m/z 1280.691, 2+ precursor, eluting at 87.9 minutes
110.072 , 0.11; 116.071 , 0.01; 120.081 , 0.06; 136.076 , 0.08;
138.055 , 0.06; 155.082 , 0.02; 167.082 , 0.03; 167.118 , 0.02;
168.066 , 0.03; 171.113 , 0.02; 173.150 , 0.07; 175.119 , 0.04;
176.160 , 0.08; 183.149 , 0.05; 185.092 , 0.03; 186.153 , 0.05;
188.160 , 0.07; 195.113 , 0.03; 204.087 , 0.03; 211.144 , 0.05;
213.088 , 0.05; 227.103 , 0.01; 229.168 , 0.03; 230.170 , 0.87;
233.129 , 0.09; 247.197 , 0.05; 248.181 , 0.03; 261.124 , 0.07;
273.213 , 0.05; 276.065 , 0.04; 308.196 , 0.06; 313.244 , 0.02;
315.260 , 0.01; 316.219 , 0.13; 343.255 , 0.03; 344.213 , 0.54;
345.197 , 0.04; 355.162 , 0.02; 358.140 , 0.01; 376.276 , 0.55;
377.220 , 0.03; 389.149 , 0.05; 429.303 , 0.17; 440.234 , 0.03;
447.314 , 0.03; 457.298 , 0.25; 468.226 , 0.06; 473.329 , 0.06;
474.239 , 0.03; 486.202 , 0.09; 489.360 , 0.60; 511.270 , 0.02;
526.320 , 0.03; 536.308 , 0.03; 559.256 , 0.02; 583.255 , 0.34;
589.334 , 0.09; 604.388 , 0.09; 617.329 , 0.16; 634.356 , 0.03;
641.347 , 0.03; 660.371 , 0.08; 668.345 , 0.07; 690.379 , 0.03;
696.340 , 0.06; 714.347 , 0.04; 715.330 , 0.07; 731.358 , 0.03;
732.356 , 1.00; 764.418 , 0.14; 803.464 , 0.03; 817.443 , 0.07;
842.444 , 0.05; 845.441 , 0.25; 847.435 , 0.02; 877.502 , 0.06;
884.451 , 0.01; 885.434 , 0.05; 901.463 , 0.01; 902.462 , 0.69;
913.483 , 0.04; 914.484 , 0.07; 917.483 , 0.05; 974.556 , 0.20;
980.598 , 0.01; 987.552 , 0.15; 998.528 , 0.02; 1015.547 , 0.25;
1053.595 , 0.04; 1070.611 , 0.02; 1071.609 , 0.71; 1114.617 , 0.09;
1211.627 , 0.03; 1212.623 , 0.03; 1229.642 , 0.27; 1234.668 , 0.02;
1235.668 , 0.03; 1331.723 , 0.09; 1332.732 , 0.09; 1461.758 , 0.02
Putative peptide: (+229.16)-NLC(+57.02)DLGIVDPYPPLC(+57.02)DIK(+229.16) (99%)
Mods: a TMT 6/10/11-plex tag on the N-terminus, carbamidomethylation on C3, carbamidomethylation on C15 and a TMT 6/10/11-plex tag on K18
Chemical formula: C109[13C]8H188N24[15N]2O33S2
Theoretical neutral mass: 2559.3483 Da
Explained intensity: 83%
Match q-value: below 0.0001
Organism: Mus musculus
Neutral mass: 2559.367 Da
Order not shown by the fragments: none
Marked peaks:
136.08,imm. Y
167.12,internal PP-CO
171.11,internal LG
183.15,internal PL-CO
185.09,internal DP-CO
195.11,internal PP
211.14,internal PL
213.09,internal DP
230.17,intact tag
233.13,internal PY-CO
261.12,internal PY
276.07,internal C(+57.02)D
308.20,internal PPL
316.22,a1+
344.21,b1+
376.28,y1+
389.15,internal LC(+57.02)D
429.30,a2+
457.30,b2+
468.23,internal PPLC(+57.02)
486.20,internal PLC(+57.02)D
489.36,y2+
583.26,internal PPLC(+57.02)D
589.33,a3+
604.39,y3+
617.33,b3+
696.34,internal PPLC(+57.02)DI
714.35,b4-H2O+
715.33,b4-NH3+
732.36,b4+
764.42,y4+
817.44,a5+
845.44,b5+
877.50,y5+
884.45,b6-H2O+
885.43,b6-NH3+
902.46,b6+
974.56,y6+
987.55,a7+
998.53,b7-NH3+
1015.55,b7+
1053.60,y7-H2O+
1071.61,y7+
1114.62,b8+
1211.63,b9-H2O+
1212.62,b9-NH3+
1229.64,b9+
1234.67,y8+
1235.67,y8+ M+1
1331.72,y9+
1332.73,y9+ M+1

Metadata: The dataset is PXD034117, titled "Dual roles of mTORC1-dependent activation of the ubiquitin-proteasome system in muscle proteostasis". Organism of origin: Mus musculus. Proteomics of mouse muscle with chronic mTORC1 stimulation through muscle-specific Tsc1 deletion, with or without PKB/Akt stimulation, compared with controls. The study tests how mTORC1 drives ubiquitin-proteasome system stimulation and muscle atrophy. Recorded for this sample: material: skeletal muscle. Protease: trypsin. The peptides were measured on Q Exactive HF.